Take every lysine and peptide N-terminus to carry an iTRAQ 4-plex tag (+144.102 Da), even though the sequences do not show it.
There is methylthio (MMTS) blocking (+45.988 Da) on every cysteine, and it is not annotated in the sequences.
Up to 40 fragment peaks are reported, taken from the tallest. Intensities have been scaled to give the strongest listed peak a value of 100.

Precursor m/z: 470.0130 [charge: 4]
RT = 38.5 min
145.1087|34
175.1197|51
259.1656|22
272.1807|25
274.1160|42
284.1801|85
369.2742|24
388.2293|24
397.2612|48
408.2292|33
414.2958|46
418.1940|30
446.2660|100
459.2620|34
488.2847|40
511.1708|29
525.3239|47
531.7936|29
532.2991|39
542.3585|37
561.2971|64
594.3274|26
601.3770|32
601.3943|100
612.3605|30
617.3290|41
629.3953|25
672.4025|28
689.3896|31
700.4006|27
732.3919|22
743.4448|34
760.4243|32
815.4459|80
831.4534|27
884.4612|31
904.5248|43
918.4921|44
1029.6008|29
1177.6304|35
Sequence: RLQSADSAAKDSALR
Conf.: 0.99
Close rivals: n/a
Modifications: only the fixed ones; Formula: C72[13C]6H137N25[15N]2O26; Calculated monoisotopic mass: 1876.0370 Da; Precursor error: -7.5 ppm; Cleavages seen: 10 of 14; Protein match: Gamma-glutamyl phosphate reductase (proA, A0A2W1KJN2); Species: Acidithiobacillus ferrooxidans; Precursor neutral mass: 1876.023 Da
Labelled peaks:
ion	m/z
tag ion	145.1087
y1	175.1197
internal-KD	388.2293
b2-NH3	397.2612
b6^2+	408.2292
b2	414.2958
y4	446.2660
y8^2+	488.2847
b3-NH3	525.3239
b3	542.3585
y5	561.2971
a4	601.3943
b4-NH3	612.3605
b4	629.3953
y13^2+	732.3919
b6	815.4459
b7-H2O	884.4612
y7	904.5248
y10	1177.6304

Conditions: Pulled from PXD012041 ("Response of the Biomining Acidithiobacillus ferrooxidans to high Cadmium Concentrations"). Sample source (organism): Acidithiobacillus ferrooxidans ATCC 53993. Protease for the digest: trypsin. Spectrometer: TripleTOF 5600.